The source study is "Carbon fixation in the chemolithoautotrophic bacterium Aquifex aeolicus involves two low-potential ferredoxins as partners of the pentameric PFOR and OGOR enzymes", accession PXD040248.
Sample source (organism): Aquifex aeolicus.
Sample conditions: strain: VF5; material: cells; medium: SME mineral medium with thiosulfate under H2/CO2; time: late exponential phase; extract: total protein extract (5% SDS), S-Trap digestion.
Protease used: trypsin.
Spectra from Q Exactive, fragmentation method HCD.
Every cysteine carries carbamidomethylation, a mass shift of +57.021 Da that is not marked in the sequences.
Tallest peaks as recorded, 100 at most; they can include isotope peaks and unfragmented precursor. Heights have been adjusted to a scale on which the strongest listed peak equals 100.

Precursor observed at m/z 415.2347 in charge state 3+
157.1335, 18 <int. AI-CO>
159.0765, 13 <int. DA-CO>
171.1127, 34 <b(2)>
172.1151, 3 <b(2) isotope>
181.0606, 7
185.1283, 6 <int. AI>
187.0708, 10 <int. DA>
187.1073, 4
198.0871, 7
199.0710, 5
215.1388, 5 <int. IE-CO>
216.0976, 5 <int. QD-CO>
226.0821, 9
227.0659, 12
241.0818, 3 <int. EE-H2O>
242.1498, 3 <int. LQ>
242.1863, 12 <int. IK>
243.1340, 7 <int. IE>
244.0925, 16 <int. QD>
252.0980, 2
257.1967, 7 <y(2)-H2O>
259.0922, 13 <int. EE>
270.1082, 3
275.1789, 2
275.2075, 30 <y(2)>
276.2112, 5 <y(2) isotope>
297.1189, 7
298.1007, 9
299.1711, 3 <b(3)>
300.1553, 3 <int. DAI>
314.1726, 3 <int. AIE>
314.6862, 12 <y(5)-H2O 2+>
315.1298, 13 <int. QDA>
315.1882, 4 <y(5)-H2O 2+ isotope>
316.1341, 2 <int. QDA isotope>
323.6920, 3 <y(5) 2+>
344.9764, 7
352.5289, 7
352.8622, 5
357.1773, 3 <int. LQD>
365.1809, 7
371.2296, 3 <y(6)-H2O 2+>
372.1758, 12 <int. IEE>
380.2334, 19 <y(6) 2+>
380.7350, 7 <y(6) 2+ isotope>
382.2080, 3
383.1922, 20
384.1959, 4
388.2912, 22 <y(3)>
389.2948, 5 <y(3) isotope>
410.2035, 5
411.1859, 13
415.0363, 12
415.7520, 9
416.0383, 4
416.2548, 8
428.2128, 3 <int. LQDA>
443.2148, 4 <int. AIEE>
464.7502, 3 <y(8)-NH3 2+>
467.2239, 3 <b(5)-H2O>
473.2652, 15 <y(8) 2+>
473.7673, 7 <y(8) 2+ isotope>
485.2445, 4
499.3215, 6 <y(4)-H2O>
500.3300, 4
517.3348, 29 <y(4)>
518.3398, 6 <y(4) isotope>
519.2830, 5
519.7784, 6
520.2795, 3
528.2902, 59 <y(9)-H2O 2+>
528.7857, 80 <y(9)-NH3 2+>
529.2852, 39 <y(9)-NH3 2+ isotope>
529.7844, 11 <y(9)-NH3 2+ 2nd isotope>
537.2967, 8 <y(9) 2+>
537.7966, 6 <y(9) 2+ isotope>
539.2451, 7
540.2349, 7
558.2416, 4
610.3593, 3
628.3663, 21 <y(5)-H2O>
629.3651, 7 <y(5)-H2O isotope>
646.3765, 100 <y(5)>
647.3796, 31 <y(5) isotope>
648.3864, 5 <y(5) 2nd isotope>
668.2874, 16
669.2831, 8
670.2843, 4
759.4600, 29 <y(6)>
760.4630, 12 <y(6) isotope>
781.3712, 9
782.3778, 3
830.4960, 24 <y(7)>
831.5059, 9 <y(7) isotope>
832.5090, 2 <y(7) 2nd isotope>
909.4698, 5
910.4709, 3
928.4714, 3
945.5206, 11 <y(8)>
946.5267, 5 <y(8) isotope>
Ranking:
#1 GLQDAIEEIKK, 0.99
Formula: C54H94N14O19
Calculated mass: 1242.6820 Da
Share of listed intensity explained: 76%
Bond coverage: 8 of 10
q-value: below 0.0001
Protein: Inorganic pyrophosphatase (ppa, O67501)
Protein positions: 157-167
Stretches of unproven order: G1-L2